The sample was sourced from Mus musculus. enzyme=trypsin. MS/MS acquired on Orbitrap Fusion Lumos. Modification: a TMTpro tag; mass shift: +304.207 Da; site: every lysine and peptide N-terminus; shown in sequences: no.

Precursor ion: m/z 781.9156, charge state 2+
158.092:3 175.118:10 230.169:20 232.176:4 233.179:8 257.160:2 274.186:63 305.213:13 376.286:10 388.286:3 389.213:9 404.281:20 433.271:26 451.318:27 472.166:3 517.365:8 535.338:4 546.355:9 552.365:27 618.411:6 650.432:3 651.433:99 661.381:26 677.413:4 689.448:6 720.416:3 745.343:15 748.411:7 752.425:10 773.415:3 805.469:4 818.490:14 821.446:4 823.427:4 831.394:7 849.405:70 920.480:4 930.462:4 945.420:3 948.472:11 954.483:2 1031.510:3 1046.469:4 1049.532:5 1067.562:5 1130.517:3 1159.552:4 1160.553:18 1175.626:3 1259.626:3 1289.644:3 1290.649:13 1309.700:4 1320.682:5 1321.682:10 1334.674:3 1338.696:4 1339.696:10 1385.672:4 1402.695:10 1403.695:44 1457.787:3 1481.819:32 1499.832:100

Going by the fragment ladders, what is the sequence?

Given a precursor m/z of 781.9156 and a charge of 2+, the neutral mass equals 1561.817 Da.

From a start of water plus a proton (19.018), the y ions read from the C-terminal end:
y1 175.118: +156.100 = R
y2 274.186: +99.068 = V
y3 389.213: +115.027 = D
y? 745.343: +356.130 = residues left unassigned
y? 945.420: +200.077 = a gap (could be A + E, or C + P, in either order)
y? 1046.469: +101.049 = T
y? 1159.552: +113.083 = L/I
Gap from the last y ion to MH+: 403.27 = V with the terminal +304.21

b ions read from the N-terminal end; the starting point is a proton (1.007):
b1 404.281: +403.274 = V with the terminal +304.21
b2 517.365: +113.084 = L/I
b3 618.411: +101.046 = T
b4 689.448: +71.037 = A
b5 818.490: +129.042 = E
b? 1289.644: +471.154 = residues left unassigned
Subtracting water and the last b ion from MH+: 255.17 = a gap (could be R + V, in either order)

Sequence with mass gaps: VLTAE[356.130]DVR. Mass does not tell L from I, so L stands for either.

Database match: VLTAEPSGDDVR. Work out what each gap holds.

356.130: PSGD, 356.133 by calculation
Total: 1561.827 Da calculated, 1561.817 Da from the precursor.

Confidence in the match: very likely
Matched peaks: y1 (175.118) | y2 (274.186) | y3 (389.213) | y7 (745.343) | y9 (945.420) | y10 (1046.469) | y11 (1159.552) | b1 (404.281) | b2 (517.365) | b3 (618.411) | b4 (689.448) | b5 (818.490) | b10 (1289.644) | y1-NH3 (158.092) | y2-NH3 (257.160) | a1 (376.286) | PSGDD internal (472.166) | tag ion (305.213)